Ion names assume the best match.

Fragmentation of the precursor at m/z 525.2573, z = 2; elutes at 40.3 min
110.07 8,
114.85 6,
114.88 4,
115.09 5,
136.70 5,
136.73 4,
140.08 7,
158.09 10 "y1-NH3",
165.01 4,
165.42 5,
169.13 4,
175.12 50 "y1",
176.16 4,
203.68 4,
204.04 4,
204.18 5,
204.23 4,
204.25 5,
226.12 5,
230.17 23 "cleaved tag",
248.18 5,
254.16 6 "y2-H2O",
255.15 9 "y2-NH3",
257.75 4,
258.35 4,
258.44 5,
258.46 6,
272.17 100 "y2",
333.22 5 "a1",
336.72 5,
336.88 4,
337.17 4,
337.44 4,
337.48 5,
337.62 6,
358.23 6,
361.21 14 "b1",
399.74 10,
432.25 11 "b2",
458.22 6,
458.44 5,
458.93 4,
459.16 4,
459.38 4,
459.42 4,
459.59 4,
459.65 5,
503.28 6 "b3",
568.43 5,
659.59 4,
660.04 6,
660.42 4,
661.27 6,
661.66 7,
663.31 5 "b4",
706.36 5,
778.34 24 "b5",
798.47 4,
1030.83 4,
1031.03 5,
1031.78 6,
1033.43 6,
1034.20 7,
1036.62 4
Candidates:
* [+229.1629]-MAAC[+57.0215]DPR, 99%
Formula: C39[13C]4H73N12[15N]O13S2; Calculated mass: 1048.4997 Da; Precursor mass error: +0.4 ppm; Bonds covered: 6 of 6; Precursor neutral mass: 1048.500 Da; Order not fixed by the main ion series: none

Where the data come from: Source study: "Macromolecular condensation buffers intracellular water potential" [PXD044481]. Sample origin: Mus musculus. Experimental condition: material: primary lung fibroblasts; tmt channels: control, hypoosmotic, hyperosmotic, low temperature, high temperature (duplicates) mixed in one run. Digestion protease: trypsin. Precursors were fragmented using HCD; instrument: Q Exactive.